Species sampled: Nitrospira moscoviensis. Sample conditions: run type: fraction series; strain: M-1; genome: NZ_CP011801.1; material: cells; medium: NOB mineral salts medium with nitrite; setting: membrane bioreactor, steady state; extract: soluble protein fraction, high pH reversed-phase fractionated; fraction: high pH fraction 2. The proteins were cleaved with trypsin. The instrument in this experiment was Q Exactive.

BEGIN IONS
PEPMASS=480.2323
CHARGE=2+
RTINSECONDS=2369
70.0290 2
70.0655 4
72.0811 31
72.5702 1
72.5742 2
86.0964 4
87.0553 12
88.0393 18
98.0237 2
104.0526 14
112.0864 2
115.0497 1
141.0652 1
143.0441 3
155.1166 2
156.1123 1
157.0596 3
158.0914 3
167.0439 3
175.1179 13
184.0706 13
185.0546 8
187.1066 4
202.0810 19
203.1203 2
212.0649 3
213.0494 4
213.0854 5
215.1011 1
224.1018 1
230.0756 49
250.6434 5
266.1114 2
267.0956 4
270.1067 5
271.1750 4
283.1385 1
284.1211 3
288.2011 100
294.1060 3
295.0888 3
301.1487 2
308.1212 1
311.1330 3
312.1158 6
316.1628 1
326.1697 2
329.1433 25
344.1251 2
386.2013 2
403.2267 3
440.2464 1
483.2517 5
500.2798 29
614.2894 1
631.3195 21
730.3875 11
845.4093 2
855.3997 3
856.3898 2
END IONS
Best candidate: NDVMPDLR (0.99)
Modifications: none | Formula: C39H66N12O14S | Calculated monoisotopic mass: 958.4542 Da | Error: -4.3 ppm | Share of listed intensity explained: 85% | Bond coverage: 7 of 7 | Protein match: Plastocyanin-like domain-containing protein (NITMOv2_3660, A0A0K2GHG0) | Protein positions: 543-550 | Taxon: Nitrospira moscoviensis | Neutral mass: 958.450 Da | Order not shown by the fragments: none
Marked peaks: 70.0655: immonium P; 72.0811: immonium V; 86.0964: immonium L/I; 87.0553: a1+; 88.0393: immonium D; 104.0526: immonium M; 112.0864: immonium R-NH3; 158.0914: y1-NH3+; 175.1179: y1+; 187.1066: DV-CO internal; 202.0810: a2+; 212.0649: b2-H2O+; 213.0494: b2-NH3+; 213.0854: PD internal; 215.1011: DV internal; 230.0756: b2+; 250.6434: y4++; 271.1750: y2-NH3+; 288.2011: y2+; 301.1487: a3+; 311.1330: b3-H2O+; 312.1158: b3-NH3+; 316.1628: y5++; 326.1697: PDL internal; 329.1433: b3+; 344.1251: MPD internal; 386.2013: y3-NH3+; 403.2267: y3+; 483.2517: y4-NH3+; 500.2798: y4+; 614.2894: y5-NH3+; 631.3195: y5+; 730.3875: y6+; 845.4093: y7+